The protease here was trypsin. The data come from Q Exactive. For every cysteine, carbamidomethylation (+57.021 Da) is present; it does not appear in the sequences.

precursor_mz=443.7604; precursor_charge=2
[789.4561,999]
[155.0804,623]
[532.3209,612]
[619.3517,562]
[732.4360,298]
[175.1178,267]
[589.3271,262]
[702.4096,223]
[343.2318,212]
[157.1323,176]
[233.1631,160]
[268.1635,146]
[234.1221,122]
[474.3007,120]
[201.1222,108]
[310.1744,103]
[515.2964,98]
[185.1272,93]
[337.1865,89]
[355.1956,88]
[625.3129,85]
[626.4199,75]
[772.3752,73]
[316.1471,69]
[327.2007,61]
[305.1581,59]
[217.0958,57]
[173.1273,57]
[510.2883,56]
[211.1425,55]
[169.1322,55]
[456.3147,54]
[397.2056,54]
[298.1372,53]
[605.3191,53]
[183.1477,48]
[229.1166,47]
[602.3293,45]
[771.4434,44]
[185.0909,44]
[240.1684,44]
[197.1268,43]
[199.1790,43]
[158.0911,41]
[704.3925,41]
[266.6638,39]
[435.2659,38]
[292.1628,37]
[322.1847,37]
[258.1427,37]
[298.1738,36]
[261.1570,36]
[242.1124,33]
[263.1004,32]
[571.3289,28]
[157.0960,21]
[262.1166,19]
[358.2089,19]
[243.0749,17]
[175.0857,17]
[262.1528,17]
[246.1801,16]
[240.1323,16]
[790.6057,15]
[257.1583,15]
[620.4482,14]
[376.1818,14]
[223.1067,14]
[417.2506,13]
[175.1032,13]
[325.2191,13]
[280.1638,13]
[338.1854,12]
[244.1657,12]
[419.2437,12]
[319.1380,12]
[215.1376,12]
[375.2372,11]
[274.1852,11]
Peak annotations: 175.1178: y1+ | 322.1847: y2+ | 435.2659: y3+ | 532.3209: y4+ | 266.6638: y4++ | 619.3517: y5+ | 732.4360: y6+ | 789.4561: y7+ | 155.0804: b2+ | 268.1635: b3+ | 355.1956: b4+ | 158.0911: y1-NH3+ | 305.1581: y2-NH3+ | 515.2964: y4-NH3+ | 602.3293: y5-NH3+ | 358.2089: y6-NH3++ | 771.4434: y7-H2O+ | 337.1865: b4-H2O+ | 240.1684: a3+ | 327.2007: a4+ | 157.0960: int(SP-CO) | 173.1273: int(IS-CO) | 183.1477: int(PL-CO) | 185.0909: int(SP) | 201.1222: int(IS) | 211.1425: int(PL) | 233.1631: int(LF-CO) | 240.1323: int(GIS-H2O) | 258.1427: int(GIS) | 261.1570: int(LF) | 280.1638: int(ISP-H2O) | 298.1738: int(ISP)
Candidate: PGISPLFR
Chance of being right: 99%
Alternatives: none
Formula: C42H67N11O10 | Theoretical neutral mass: 885.5072 Da | Mass error: -1.1 ppm | Share of listed intensity explained: 65% | Backbone bonds with an ion: 7 of 7 | Neutral mass: 885.506 Da | Stretches of unproven order: none